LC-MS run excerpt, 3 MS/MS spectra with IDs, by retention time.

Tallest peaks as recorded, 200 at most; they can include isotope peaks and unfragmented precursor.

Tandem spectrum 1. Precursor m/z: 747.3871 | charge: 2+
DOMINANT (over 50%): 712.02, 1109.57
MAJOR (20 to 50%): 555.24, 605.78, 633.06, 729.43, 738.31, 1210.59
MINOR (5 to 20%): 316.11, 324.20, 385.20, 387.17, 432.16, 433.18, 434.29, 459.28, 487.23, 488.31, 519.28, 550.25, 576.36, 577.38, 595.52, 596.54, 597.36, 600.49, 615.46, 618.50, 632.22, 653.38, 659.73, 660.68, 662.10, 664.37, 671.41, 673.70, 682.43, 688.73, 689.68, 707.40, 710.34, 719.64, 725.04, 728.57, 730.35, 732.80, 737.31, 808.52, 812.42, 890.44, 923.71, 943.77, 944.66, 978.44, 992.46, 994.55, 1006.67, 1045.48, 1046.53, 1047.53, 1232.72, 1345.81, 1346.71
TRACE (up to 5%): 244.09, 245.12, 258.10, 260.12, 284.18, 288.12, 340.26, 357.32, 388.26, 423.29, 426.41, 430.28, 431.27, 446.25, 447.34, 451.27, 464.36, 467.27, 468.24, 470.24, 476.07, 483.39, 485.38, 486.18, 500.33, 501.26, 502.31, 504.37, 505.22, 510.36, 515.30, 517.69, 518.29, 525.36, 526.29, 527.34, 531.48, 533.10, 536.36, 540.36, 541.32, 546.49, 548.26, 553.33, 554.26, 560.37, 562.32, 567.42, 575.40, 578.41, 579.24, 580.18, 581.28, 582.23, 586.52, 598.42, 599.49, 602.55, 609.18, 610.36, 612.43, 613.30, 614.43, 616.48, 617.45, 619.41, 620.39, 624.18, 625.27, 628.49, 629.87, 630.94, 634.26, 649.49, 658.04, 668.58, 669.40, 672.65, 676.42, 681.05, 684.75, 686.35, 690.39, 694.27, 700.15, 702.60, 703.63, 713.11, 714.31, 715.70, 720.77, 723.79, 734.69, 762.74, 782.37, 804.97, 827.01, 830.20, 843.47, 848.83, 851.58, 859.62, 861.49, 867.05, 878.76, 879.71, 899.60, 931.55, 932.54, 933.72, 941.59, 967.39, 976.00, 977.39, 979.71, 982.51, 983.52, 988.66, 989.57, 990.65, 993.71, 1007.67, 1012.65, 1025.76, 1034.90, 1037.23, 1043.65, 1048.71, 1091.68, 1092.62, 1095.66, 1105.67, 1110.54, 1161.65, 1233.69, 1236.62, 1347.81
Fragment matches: 284.18 b3, 357.32 a4, 385.20 b4, 433.18 y4-H2O, 451.27 y4, 464.36 b5-H2O, 525.36 a6, 550.25 y5, 553.33 b6, 555.24 y10^2, 605.78 y11^2, 653.38 y12-H2O^2, 664.37 b7-H2O, 682.43 b7, 738.31 p-H2O^2, 812.42 y7, 994.55 y9-H2O, 1043.65 b10, 1109.57 y10, 1110.54 y10 isotope, 1210.59 y11
Candidate: GILTPAEYVVC[Carbamidomethyl]GSK
ID confidence: 99%
Other possibilities: none close

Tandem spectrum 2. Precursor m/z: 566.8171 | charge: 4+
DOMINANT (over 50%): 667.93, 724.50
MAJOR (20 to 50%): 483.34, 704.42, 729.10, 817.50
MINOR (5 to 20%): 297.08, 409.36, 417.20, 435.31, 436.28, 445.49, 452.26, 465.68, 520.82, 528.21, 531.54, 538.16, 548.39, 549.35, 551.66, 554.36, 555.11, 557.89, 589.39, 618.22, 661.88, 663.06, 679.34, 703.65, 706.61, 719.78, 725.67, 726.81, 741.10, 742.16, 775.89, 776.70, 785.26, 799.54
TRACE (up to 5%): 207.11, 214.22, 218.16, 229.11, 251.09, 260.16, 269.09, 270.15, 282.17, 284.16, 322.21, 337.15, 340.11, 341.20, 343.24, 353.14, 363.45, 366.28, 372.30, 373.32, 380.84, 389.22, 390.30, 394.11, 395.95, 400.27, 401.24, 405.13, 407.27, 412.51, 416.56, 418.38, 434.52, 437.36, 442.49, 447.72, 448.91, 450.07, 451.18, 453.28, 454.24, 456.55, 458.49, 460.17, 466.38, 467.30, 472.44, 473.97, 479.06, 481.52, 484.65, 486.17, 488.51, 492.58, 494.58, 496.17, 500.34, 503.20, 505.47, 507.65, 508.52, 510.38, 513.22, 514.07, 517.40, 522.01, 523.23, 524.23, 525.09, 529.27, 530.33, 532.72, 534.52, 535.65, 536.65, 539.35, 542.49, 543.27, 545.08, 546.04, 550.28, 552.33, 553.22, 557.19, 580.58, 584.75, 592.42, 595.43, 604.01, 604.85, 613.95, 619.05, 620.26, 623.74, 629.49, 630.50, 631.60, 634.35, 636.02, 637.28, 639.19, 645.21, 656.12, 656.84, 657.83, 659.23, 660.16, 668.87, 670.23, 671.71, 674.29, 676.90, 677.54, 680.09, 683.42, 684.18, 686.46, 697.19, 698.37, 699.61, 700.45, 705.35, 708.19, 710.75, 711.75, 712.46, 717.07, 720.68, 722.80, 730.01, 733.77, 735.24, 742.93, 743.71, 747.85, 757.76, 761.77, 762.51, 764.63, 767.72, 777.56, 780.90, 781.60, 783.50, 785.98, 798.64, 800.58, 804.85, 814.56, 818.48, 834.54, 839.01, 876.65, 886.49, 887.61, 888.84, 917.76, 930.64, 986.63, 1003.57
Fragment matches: 260.16 y2, 373.32 y3, 483.34 b13^3, 589.39 y5, 618.22 b11^2, 667.93 b12^2, 704.42 y6, 705.35 y6 isotope, 724.50 b13^2, 817.50 y7, 818.48 y7 isotope, 930.64 y8
Candidate: KPVFAIC[Carbamidomethyl]HGPQVLIDTDLLK
ID confidence: 90%
Other possibilities: none close

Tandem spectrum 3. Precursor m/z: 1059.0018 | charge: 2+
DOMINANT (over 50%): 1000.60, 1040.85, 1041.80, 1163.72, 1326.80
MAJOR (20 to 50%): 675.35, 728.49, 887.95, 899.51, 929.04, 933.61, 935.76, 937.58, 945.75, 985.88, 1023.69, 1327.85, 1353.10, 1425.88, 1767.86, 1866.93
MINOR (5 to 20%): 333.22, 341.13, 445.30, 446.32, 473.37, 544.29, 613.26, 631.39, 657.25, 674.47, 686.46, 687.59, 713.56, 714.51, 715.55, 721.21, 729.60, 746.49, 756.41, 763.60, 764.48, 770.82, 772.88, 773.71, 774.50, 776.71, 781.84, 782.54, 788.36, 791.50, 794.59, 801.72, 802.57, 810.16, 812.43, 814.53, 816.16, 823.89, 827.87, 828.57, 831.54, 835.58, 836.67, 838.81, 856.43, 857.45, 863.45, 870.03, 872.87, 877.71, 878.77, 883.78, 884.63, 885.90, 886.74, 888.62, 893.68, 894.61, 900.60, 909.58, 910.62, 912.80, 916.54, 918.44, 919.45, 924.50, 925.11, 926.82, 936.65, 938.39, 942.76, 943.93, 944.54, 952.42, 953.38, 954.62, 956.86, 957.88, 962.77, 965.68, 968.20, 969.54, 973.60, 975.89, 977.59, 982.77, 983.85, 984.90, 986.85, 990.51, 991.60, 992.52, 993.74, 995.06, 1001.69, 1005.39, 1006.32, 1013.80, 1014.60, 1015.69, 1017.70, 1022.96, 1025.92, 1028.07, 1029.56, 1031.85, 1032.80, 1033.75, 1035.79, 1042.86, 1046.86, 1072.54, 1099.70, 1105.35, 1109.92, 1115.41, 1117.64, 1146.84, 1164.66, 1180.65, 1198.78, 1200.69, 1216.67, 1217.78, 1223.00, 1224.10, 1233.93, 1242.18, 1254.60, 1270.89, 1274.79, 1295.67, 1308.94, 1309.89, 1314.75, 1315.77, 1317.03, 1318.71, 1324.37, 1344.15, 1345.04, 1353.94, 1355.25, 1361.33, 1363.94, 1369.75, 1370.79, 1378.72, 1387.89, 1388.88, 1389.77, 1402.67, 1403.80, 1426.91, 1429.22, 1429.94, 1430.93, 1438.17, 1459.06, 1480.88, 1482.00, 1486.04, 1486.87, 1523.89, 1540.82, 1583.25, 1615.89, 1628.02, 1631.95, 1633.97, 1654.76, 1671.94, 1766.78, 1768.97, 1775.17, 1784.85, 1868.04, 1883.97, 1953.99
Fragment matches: 333.22 y3, 446.32 y4, 473.37 b4-NH3, 674.47 b6-H2O, 675.35 b6-NH3, 713.56 y12^2, 714.51 y6, 715.55 y6 isotope, 791.50 b7, 814.53 y14^2, 828.57 y7, 887.95 y15^2, 899.51 y8, 900.60 y8 isotope, 937.58 b8-NH3, 938.39 b8-NH3 isotope, 945.75 y16^2, 954.62 b8, 995.06 y17^2, 1000.60 y9, 1001.69 y9 isotope, 1117.64 b9, 1163.72 y10, 1164.66 y10 isotope, 1200.69 b10-H2O, 1326.80 y11, 1327.85 y11 isotope, 1425.88 y12, 1426.91 y12 isotope, 1540.82 y13 or b13, 1628.02 y14, 1654.76 b14-NH3, 1671.94 b14, 1767.86 b15-NH3, 1768.97 b15-NH3 isotope, 1784.85 b15, 1866.93 b16-NH3, 1868.04 b16-NH3 isotope, 1883.97 b16, 1953.99 b17-NH3
Candidate: QVDFSDVYYTANHMIVSK
ID confidence: 99%
Other possibilities: none close

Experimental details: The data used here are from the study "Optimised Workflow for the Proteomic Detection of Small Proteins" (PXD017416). The sample derives from Bacillus subtilis subsp. subtilis str. 168. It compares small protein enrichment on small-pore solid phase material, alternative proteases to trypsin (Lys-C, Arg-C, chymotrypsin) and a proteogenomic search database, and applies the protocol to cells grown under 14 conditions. Experimental condition: strain: 168 trp+; material: cells (intracellular proteins); extract: Lys-C digest; method: LTQ Orbitrap Elite, CID. Protease for the digest: trypsin. Peptide fragmentation: CID. Fragment masses are of low resolution, good to about 0.5 m/z.